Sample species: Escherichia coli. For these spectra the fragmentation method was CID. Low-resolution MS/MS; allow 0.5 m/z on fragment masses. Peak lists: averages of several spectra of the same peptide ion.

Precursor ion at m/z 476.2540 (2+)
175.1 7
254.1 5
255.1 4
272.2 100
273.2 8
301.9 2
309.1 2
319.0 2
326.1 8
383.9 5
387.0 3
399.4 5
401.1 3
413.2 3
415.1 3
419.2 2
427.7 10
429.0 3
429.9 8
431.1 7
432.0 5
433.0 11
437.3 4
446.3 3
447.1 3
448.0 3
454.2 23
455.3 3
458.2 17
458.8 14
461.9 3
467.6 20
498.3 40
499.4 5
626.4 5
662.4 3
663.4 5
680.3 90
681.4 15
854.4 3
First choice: PGGNKPEPR (0.99)
Mods: none
Chemical formula: C40H66N14O13
Monoisotopic mass: 950.4934 Da
Order not fixed by the main ion series: G3-N4
Marked peaks:
ion	m/z
y1	175.1
y2-18	254.1
y2	272.2
b4-17	309.1
b4	326.1
y7^2	399.4
y3	401.1
y8^2	427.7
b5	454.2
b5 13C	455.3
y4	498.3
y4 13C	499.4
y5	626.4
b7-18	662.4
b7	680.3
b7 13C	681.4
y8	854.4